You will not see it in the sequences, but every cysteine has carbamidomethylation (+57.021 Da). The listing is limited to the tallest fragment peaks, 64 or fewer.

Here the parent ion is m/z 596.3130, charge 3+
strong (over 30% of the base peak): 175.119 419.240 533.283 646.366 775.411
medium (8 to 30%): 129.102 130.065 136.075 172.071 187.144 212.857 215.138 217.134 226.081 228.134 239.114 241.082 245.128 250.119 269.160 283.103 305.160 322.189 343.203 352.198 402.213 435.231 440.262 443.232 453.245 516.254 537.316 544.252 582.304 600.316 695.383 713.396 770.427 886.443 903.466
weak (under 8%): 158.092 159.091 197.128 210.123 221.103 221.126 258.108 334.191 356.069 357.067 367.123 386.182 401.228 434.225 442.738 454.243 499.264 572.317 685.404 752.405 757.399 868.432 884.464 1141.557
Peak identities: 175.119 [y1 +R], 322.189 [y2 +F], 419.240 [y3 +P], 210.123 [y3++], 533.283 [y4 +N], 646.366 [y5 +L], 775.411 [y6 +E], 903.466 [y7 +Q], 215.138 [b2 +TI], 352.198 [b3 +H], 453.245 [b4 +T], 600.316 [b5 +F], 713.396 [b6 +L], 770.427 [b7 +G], 884.464 [b8 +N], 442.738 [b8++], 1141.557 [b10 +QE], 158.092 [y1-NH3], 305.160 [y2-NH3], 401.228 [y3-H2O], 402.213 [y3-NH3], 516.254 [y4-NH3], 757.399 [y6-H2O], 886.443 [y7-NH3], 443.232 [y7-H2O++], 197.128 [b2-H2O], 334.191 [b3-H2O], 435.231 [b4-H2O], 582.304 [b5-H2O], 695.383 [b6-H2O], 752.405 [b7-H2O], 434.225 [b8-NH3++], 187.144 [a2], 572.317 [a5], 685.404 [a6], 172.071 [int. GN], 217.134 [int. PF-CO], 221.103 [int. HT-H2O], 228.134 [int. LN], 239.114 [int. HT], 245.128 [int. PF], 258.108 [int. QE], 386.182 [int. HTF], 499.264 [int. IHTF]
Proposed sequence: TIHTFLGNQELNPFR
Confidence in the match: confident
Next best: none
Modifications: none | Formula: C81H123N23O23 | Error: +0.5 ppm | Matched intensity: 80% | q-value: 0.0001 | From protein: Uncharacterized protein (DPMN_109762, A0A9D4KAV0) | Protein's organism: Dreissena polymorpha | Precursor neutral mass: 1785.917 Da | Residues the ladder does not order: T1-I2

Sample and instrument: Source organism: Dreissena polymorpha. Peptides were generated by digestion with trypsin. Acquisition was done on Q Exactive HF.